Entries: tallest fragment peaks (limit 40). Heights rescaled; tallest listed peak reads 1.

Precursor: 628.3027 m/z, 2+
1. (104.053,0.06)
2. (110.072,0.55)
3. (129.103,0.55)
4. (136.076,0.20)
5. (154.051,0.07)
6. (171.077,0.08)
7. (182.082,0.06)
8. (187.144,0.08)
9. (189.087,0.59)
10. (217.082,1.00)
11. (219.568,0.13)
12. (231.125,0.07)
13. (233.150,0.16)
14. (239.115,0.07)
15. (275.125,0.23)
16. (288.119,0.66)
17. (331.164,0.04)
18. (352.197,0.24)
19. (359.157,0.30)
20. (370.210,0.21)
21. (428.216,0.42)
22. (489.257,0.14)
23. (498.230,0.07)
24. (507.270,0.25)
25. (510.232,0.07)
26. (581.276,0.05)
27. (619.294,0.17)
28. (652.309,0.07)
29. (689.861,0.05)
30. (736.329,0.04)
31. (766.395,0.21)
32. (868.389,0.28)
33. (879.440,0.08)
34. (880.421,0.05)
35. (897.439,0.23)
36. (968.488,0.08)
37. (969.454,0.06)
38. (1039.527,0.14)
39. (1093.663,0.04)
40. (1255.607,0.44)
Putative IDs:
1. SEAAMMKHHTL (prob. 99%)
Modifications: none
Molecular formula: C52H86N16O16S2
Calculated monoisotopic mass: 1254.5849 Da
Mass error: +4.7 ppm
Cleavages seen: 7 of 10
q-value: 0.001
Protein match: Protein AAR2 homolog (AAR2, Q9Y312)
Location: 284-294
Organism: Homo sapiens
Precursor neutral mass: 1254.591 Da
Order not shown by the fragments: S1-E2, M6-K7, T10-L11
Marked peaks:
1. (104.053,0.06) (imm. M)
2. (110.072,0.55) (imm. H)
3. (129.103,0.55) (n/a)
4. (136.076,0.20) (n/a)
5. (154.051,0.07) (n/a)
6. (171.077,0.08) (n/a)
7. (182.082,0.06) (n/a)
8. (187.144,0.08) (n/a)
9. (189.087,0.59) (a2)
10. (217.082,1.00) (b2)
11. (219.568,0.13) (n/a)
12. (231.125,0.07) (n/a)
13. (233.150,0.16) (y2)
14. (239.115,0.07) (internal HT)
15. (275.125,0.23) (internal HH)
16. (288.119,0.66) (b3)
17. (331.164,0.04) (a4)
18. (352.197,0.24) (y3-H2O)
19. (359.157,0.30) (b4)
20. (370.210,0.21) (y3)
21. (428.216,0.42) (n/a)
22. (489.257,0.14) (y4-H2O)
23. (498.230,0.07) (n/a)
24. (507.270,0.25) (y4)
25. (510.232,0.07) (n/a)
26. (581.276,0.05) (n/a)
27. (619.294,0.17) (parent-H2O²⁺)
28. (652.309,0.07) (n/a)
29. (689.861,0.05) (n/a)
30. (736.329,0.04) (n/a)
31. (766.395,0.21) (y6)
32. (868.389,0.28) (b8-H2O)
33. (879.440,0.08) (y7-H2O)
34. (880.421,0.05) (y7-NH3)
35. (897.439,0.23) (y7)
36. (968.488,0.08) (y8)
37. (969.454,0.06) (n/a)
38. (1039.527,0.14) (y9)
39. (1093.663,0.04) (n/a)
40. (1255.607,0.44) (n/a)

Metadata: In terms of species, the sample is from Homo sapiens. Sample details: extract: MHC class I immunoprecipitated peptides. Note that the peptides were measured with no protease digestion. Instrument used: orbitrap.